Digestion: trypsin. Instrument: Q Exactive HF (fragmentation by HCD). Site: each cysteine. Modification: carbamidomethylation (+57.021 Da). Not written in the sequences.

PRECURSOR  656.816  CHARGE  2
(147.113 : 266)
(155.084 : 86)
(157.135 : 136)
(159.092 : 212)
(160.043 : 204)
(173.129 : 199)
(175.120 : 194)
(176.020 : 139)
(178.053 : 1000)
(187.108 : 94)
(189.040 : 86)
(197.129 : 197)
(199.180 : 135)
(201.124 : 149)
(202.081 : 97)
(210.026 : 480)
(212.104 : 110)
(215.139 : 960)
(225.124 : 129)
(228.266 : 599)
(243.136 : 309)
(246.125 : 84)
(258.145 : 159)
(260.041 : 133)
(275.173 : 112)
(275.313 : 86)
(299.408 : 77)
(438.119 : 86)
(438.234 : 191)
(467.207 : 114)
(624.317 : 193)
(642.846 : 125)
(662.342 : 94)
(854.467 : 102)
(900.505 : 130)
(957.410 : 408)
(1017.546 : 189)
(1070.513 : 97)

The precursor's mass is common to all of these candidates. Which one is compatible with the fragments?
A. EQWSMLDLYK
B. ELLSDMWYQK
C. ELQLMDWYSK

ELLSDMWYQK, listed as B.

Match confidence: 0.99
Identified fragments:
147.113 y1
159.092 imm. W
215.139 a2
225.124 b2-H2O
243.136 b2
258.145 y2-NH3
275.173 y2
438.234 y3
624.317 y4
957.410 y7
1070.513 y8